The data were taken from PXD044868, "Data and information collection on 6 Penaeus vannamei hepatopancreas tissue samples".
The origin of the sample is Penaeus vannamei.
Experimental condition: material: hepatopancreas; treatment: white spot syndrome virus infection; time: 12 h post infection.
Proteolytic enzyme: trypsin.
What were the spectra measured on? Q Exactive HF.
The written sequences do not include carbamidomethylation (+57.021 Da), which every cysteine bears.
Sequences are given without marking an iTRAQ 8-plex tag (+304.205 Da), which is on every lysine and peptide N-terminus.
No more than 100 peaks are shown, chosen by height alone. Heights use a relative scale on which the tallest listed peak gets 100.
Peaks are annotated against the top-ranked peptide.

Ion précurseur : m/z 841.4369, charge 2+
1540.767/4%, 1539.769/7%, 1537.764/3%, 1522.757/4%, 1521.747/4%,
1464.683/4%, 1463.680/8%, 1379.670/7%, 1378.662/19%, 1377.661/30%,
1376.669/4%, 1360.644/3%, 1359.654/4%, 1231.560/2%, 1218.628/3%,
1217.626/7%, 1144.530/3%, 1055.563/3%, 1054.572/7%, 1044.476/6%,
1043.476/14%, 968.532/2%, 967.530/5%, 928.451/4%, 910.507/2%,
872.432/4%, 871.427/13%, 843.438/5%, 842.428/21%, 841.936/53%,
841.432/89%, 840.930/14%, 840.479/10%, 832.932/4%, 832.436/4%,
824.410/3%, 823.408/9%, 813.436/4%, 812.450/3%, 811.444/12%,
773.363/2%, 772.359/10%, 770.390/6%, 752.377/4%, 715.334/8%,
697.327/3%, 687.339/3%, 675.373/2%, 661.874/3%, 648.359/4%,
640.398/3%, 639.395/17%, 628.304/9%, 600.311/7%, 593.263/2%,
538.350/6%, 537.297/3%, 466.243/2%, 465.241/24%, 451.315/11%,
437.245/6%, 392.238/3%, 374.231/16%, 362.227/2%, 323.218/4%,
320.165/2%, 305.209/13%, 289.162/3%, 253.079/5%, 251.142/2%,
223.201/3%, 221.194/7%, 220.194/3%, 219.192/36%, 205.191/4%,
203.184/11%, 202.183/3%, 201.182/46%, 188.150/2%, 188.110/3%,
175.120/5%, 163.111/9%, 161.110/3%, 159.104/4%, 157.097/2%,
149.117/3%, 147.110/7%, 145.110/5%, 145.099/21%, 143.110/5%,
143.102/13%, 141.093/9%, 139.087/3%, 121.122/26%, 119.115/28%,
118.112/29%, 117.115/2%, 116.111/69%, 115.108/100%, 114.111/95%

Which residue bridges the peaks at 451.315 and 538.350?
Taking the difference yields 87.035, in agreement with serine (S), residue mass 87.032.

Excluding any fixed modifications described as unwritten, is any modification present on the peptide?
No, none to report.

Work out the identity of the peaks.
451.315	y1 +K
538.350	y2 +S
639.395	y3 +T
811.444	y5 +GD
910.507	y6 +V
967.530	y7 +G
1054.572	y8 +S
1217.626	y9 +Y
465.241	b1 +C
628.304	b2 +Y
715.334	b3 +S
772.359	b4 +G
871.427	b5 +V
928.451	b6 +G
1043.476	b7 +D
1144.530	b8 +T
1231.560	b9 +S
697.327	b3-H2O
437.245	a1
600.311	a2
687.339	a3
832.436	p-H2O++
841.432	p++
114.111	reporter
115.108	reporter
116.111	reporter
117.115	reporter
118.112	reporter
119.115	reporter
121.122	reporter
466.243	b1 iso1
640.398	y3 iso1
773.363	b4 iso1
812.450	y5 iso1
832.932	p-H2O++ iso1
841.936	p++ iso1
872.432	b5 iso1
968.532	y7 iso1
1044.476	b7 iso1
1218.628	y9 iso1

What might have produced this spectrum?
CYSGVGDTSK - almost certain

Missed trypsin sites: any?
Count: 0.